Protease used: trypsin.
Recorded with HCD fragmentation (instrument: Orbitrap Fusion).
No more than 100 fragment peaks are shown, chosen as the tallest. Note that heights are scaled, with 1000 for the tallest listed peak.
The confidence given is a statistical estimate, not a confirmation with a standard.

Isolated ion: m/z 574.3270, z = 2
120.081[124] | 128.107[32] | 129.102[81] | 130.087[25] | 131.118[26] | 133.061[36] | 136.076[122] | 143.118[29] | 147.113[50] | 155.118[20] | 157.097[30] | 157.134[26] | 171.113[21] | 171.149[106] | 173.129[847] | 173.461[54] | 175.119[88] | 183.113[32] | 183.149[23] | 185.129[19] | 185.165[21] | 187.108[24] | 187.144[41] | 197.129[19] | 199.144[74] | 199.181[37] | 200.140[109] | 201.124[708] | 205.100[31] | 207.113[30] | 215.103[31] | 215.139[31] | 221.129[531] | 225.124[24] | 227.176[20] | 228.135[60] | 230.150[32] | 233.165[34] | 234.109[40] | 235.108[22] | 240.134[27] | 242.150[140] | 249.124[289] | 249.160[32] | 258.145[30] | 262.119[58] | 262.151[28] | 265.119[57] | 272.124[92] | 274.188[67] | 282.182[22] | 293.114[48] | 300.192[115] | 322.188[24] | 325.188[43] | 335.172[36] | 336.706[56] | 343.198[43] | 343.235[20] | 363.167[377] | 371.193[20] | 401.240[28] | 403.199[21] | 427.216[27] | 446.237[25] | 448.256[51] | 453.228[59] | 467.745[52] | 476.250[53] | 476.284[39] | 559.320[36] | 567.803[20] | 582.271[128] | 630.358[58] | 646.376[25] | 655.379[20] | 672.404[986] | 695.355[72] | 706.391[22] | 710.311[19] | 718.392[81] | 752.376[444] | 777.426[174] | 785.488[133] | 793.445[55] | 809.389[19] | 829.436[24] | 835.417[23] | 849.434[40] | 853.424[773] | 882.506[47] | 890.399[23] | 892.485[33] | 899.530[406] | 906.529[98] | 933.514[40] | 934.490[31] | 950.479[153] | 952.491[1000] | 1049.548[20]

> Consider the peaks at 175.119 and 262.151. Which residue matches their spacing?
The gap amounts to 87.032; the matching residue is serine (S) at residue mass 87.032.

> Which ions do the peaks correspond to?
175.119 is y1 +R, 262.151 is y2 +S, 476.284 is y4 +TI, 672.404 is y6 +PV, 336.706 is y6^2, 785.488 is y7 +L, 899.530 is y8 +N, 249.124 is b2 +TF, 363.167 is b3 +N, 476.250 is b4 +L, 655.379 is y6-17, 882.506 is y8-17, 221.129 is a2, 335.172 is a3, 448.256 is a4, 325.188 is internal-NLP, 401.240 is internal-VTIS, 120.081 is F immonium

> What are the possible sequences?
TFNLPVTISR, 0.99

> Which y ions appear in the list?
y1, y2, y4, y6, y7 and y8.

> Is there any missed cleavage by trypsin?
None.

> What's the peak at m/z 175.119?
Ion y1 is the peak at m/z 175.119: the last residue (R), charge 1+.